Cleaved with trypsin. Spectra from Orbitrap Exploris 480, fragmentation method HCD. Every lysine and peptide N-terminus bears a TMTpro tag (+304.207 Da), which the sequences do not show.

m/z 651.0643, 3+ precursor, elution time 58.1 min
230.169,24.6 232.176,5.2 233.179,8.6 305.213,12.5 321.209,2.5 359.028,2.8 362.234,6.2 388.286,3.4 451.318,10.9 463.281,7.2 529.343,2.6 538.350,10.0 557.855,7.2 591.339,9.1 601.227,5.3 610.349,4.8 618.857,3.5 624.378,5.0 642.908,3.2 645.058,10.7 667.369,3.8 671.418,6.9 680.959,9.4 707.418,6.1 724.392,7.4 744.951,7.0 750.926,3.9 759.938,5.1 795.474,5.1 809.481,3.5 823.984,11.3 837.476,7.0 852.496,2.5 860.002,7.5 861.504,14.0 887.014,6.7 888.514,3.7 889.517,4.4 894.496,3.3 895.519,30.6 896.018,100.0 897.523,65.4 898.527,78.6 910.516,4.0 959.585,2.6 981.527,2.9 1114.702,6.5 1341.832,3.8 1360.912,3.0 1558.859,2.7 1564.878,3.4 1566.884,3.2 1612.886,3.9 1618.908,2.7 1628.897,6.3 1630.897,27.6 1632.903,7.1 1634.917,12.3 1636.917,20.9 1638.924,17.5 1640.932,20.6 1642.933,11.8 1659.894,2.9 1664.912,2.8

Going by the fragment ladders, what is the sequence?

The precursor at m/z 651.0643 with charge 3+ has a neutral mass of 1950.171 Da.

Series: y; read from: C-terminus; start: water plus a proton (19.018):
y1 451.318: +432.300 = K(+304.21)
y2 538.350: +87.032 = S
y ion 1114.702: +576.352 = residues left unassigned
y ion 1341.832: +227.130 = a gap that could be A + R, or L/I + N, or Q + V
MH+ - last y ion: 609.35 = residues left unassigned

b series, read from the N-terminus, starting from a proton (1.007):
b1 362.234: +361.227 = G with the terminal +304.21
b2 463.281: +101.047 = T
b3 610.349: +147.068 = F
b4 667.369: +57.020 = G
b5 724.392: +57.023 = G
b6 837.476: +113.084 = L/I
b7 894.496: +57.020 = G
b8 981.527: +87.031 = S
Taking water and the last b ion from MH+ leaves 951.64 = residues left unassigned

The complement of y 538.350 lies 432.31 from b 981.527: K(+304.21)

The match is the peptide GTFGGLGSKSK. Its calculated mass is 1950.172 Da. These steps cannot tell L from I.

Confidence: 0.99
Annotated peaks: [(451.318, "y1"), (538.350, "y2"), (529.343, "y4^2"), (1114.702, "y5"), (557.855, "y5^2"), (642.908, "y7^2"), (1341.832, "y8"), (671.418, "y8^2"), (744.951, "y9^2"), (795.474, "y10^2"), (362.234, "b1"), (463.281, "b2"), (610.349, "b3"), (667.369, "b4"), (724.392, "b5"), (837.476, "b6"), (894.496, "b7"), (981.527, "b8"), (707.418, "b9^2"), (809.481, "a6"), (645.058, "p-H2O^3"), (305.213, "whole tag")]